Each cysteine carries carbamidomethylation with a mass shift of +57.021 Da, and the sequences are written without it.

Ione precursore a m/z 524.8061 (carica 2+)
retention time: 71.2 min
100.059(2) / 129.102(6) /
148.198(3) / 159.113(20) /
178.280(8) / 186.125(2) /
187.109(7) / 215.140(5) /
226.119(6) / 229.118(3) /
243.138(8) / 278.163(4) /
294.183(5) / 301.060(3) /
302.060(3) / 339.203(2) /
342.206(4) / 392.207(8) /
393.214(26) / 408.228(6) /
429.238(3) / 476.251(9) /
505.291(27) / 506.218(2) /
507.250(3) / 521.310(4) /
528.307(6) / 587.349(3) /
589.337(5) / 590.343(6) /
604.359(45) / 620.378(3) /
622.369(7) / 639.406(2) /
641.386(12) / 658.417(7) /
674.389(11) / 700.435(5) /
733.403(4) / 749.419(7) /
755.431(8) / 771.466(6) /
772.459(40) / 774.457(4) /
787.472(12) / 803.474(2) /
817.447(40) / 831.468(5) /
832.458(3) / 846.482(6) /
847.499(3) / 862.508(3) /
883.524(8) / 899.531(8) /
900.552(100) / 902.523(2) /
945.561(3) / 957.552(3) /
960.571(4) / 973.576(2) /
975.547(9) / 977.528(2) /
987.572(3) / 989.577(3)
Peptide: SVIEVINKF
Reliability: high
Lower-ranked matches: n/a
Elemental formula: C49H81N11O14 | Monoisotopic mass: 1047.5964 Da | Mass error: +1.1 ppm | Share of listed intensity explained: 64% | Cleavages seen: 8 of 8 | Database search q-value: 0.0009 | Protein match: Inactive phospholipase C-like protein 1 (PLCL1, Q15111) | Protein's organism: Homo sapiens | Precursor neutral mass: 1047.598 Da | Stretches of unproven order: none
Labelled peaks: {"a2+": 159.113, "b2+": 187.109, "internal EV": 229.118, "z2+": 278.163, "y2+": 294.183, "internal VIE": 342.206, "z3+": 392.207, "z3+H+": 393.214, "y3+": 408.228, "b4+": 429.238, "z4+": 505.291, "y4+": 521.310, "b5+": 528.307, "z5+": 604.359, "y5+": 620.378, "b6+": 641.386, "c6+": 658.417, "z6+": 733.403, "y6+": 749.419, "b7+": 755.431, "c7+": 772.459, "z7+": 846.482, "z7+H+": 847.499, "y7+": 862.508, "b8+": 883.524, "c8+": 900.552, "z8+": 945.561}

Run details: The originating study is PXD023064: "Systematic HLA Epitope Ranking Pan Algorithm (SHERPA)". Taxon: Homo sapiens. Undigested sample; no protease applied. Acquisition: EThcD on Orbitrap Fusion Lumos.